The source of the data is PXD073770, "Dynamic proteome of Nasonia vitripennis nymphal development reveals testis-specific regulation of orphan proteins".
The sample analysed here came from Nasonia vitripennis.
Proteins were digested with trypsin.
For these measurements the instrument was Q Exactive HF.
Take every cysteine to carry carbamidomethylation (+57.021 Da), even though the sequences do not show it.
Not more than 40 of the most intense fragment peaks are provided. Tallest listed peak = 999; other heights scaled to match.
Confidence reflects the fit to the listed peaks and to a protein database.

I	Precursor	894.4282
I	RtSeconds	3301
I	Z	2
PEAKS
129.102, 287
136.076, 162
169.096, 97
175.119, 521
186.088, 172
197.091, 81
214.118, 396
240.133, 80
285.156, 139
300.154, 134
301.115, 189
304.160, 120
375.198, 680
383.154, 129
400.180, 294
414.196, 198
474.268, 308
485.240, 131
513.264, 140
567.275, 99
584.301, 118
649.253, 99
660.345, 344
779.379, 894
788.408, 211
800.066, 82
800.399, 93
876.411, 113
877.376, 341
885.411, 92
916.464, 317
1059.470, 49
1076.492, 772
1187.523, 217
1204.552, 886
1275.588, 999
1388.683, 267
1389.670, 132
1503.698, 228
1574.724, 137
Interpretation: VNADLAQCQQWVAER
Estimated confidence: near certain, 99%
Modified residues: only the fixed ones; Calculated monoisotopic mass: 1786.8421 Da; Mass error: -0.1 ppm; Intensity explained: 77%; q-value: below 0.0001; Protein match: ATP-citrate synthase (100119651, A0A7M7H182); Protein positions: 73-87; Neutral mass: 1786.842 Da; Order not shown by the fragments: V1-N2
Peak assignments: y1 (175.12) | internal NA (186.09) | b2-NH3 (197.09) | b2 (214.12) | b3 (285.16) | internal ADL (300.15) | internal NAD (301.12) | y2 (304.16) | y3 (375.20) | b4-NH3 (383.15) | b4 (400.18) | internal NADL (414.20) | y4 (474.27) | b5 (513.26) | b6-NH3 (567.28) | b6 (584.30) | y5 (660.35) | y6 (788.41) | prec-H2O²⁺ (885.41) | y7 (916.46) | y8-NH3 (1059.47) | y8 (1076.49) | y9-NH3 (1187.52) | y9 (1204.55) | y10 (1275.59) | y11 (1388.68) | y12 (1503.70) | y13 (1574.72)